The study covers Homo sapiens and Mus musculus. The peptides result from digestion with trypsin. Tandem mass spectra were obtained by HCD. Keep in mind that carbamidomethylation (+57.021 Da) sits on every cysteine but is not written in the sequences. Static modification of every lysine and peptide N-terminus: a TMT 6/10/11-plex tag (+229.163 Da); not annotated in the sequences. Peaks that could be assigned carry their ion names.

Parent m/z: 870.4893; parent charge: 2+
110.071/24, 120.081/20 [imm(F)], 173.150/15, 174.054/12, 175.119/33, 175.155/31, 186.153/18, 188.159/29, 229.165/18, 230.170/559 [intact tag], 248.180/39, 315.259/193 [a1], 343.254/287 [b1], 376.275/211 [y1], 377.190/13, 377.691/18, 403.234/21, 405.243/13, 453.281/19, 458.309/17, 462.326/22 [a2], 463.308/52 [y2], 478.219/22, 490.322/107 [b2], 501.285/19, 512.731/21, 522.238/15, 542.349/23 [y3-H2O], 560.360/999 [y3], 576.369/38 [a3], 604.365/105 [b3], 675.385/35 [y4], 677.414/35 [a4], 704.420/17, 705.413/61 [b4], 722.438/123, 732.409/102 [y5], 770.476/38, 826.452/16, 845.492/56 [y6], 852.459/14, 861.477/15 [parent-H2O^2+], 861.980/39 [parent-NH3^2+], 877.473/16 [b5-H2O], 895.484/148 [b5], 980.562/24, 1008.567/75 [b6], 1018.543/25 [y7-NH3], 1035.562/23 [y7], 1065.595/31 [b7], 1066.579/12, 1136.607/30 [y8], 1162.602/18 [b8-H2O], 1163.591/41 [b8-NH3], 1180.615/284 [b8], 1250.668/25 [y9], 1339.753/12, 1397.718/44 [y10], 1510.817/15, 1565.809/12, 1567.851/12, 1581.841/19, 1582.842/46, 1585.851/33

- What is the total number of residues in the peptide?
  The peptide has 11 residues.

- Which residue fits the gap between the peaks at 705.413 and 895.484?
  Subtraction gives 190.071, which matches the residue mass of tryptophan (W) with oxidation to kynurenine (190.074).

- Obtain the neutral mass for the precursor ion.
  1738.964 Da, the result of (m/z minus 1.00728) times 2.

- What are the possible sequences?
  1) IFNTW(+3.99)LGDPSK - probable

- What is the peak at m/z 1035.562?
  The peak at m/z 1035.562 belongs to y7, i.e. the last 7 residues (WLGDPSK), charge 1+.

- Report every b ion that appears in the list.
  b1, b2, b3, b4, b5, b6, b7 and b8.

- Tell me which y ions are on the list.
  y1, y2, y3, y4, y5, y6, y7, y8, y9 and y10.